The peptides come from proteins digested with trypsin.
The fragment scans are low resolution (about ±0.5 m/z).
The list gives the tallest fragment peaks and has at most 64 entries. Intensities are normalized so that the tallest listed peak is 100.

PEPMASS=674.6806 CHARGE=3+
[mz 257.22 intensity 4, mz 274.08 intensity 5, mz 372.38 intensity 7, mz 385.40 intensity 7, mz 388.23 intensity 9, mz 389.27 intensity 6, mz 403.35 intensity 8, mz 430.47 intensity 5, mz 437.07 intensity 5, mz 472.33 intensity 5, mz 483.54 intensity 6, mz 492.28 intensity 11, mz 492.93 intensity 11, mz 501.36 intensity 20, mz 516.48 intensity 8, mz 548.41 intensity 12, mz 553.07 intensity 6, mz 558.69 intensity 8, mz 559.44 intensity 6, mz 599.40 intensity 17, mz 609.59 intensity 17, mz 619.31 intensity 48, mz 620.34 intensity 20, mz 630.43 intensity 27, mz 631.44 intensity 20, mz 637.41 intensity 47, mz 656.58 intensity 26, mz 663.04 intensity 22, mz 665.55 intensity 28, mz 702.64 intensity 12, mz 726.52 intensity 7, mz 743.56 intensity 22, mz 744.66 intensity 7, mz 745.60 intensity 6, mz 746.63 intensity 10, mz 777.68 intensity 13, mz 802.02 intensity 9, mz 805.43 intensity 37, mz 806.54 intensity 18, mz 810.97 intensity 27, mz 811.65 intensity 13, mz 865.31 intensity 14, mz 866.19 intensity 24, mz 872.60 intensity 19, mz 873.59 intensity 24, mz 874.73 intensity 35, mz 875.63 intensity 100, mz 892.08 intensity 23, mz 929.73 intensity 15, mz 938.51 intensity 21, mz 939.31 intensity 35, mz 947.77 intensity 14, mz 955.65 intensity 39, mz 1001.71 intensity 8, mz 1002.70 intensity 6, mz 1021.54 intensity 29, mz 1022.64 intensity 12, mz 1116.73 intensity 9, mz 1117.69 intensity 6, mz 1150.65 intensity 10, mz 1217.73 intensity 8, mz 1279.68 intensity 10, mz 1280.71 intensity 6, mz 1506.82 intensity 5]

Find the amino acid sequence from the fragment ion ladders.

Neutral precursor mass: 2021.020 Da, from m/z 674.6806 at charge 3+.

Starting from water plus a proton (19.018), the y series reads from the C-terminus:
y 388.23: +369.21 = a gap, not read here
y 516.48: +128.25 = K/Q
y 630.43: +113.95 = N
y 743.56: +113.13 = L/I
y 872.60: +129.04 = E
y 1001.71: +129.11 = E
y 1116.73: +115.02 = D
y 1217.73: +101.00 = T
Subtracting the last y ion from MH+: 804.30 = a gap, not read here

b series from the N-terminal end, starting value H+ (1.007):
b 385.40: +384.39 = a gap, not read here
b 548.41: +163.01 = Y
b 619.31: +70.90 = A
b 805.43: +186.12 = W
b 1021.54: +216.11 = perhaps D + T, or E + S (order unknown)
b 1150.65: +129.11 = E
b 1279.68: +129.03 = E
b 1506.82: +227.14 = perhaps A + R, or K/Q + V, or L/I + N (order unknown)

Sequence with mass gaps: [gap 384.39]YAWTDEELN(K/Q)[gap 369.21]. L stands for leucine or isoleucine, which have the same mass.

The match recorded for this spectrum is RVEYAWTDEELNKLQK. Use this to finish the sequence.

384.39: RVE, 384.212 by calculation
369.21: LQK, 369.238 by calculation
The peptide's calculated mass is 2021.022 Da.

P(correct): 0.99
Fragment matches: y2-H2O = 257.22 | y6^2+ = 372.38 | b3 = 385.40 | y3 = 388.23 | b6^2+ = 403.35 | y7^2+ = 437.07 | y8-H2O^2+ or y12^3+ = 492.28 | y8^2+ = 501.36 | y4 = 516.48 | b4 = 548.41 | y9^2+ = 558.69 | y10^2+ = 609.59 | b5 = 619.31 | b5 iso1 = 620.34 | y5 = 630.43 | y11^2+ = 702.64 | y6-NH3 = 726.52 | y6 = 743.56 | y6 iso1 = 744.66 | b6 = 805.43 | b6 iso1 = 806.54 | y7 = 872.60 | b14^2+ = 874.73 | b15-H2O^2+ = 929.73 | b15^2+ = 938.51 | y8 = 1001.71 | y8 iso1 = 1002.70 | b8 = 1021.54 | b8 iso1 = 1022.64 | y9 = 1116.73 | y9 iso1 = 1117.69 | b9 = 1150.65 | y10 = 1217.73 | b10 = 1279.68 | b10 iso1 = 1280.71 | b12 = 1506.82